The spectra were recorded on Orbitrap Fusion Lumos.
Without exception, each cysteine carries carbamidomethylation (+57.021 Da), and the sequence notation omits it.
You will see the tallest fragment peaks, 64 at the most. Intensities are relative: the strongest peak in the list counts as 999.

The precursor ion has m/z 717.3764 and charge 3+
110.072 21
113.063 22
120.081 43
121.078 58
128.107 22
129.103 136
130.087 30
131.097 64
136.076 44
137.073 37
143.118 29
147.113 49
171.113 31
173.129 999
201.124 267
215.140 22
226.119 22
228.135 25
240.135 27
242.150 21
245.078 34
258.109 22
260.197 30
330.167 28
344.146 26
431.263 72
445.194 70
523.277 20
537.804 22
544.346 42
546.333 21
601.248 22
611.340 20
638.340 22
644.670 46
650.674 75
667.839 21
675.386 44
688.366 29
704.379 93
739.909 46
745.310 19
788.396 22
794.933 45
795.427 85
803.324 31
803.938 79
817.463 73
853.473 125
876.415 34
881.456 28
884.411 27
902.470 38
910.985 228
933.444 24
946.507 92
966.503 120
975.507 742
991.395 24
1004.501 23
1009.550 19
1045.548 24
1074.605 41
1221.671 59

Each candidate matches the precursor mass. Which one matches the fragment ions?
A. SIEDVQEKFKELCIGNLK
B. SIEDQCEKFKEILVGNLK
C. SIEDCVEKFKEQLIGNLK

A
Matched b and y ions per candidate: 20 for A, 9 for B and 10 for C.

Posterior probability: 99%
Fragment annotation:
147.113  y1
260.197  y2
431.263  y4
544.346  y5
704.379  y6
817.463  y7
946.507  y8
1074.605  y9
537.804  y9(2+)
1221.671  y10
611.340  y10(2+)
675.386  y11(2+)
739.909  y12(2+)
803.938  y13(2+)
853.473  y14(2+)
910.985  y15(2+)
975.507  y16(2+)
650.674  y16(3+)
688.366  y17(3+)
201.124  b2
330.167  b3
445.194  b4
129.103  y1-H2O
130.087  y1-NH3
794.933  y13-H2O(2+)
795.427  y13-NH3(2+)
902.470  y15-NH3(2+)
966.503  y16-H2O(2+)
173.129  a2
143.118  internal IG-CO
171.113  internal IG
228.135  internal VQ
245.078  internal ED
258.109  internal QE
344.146  internal EDV
120.081  immonium F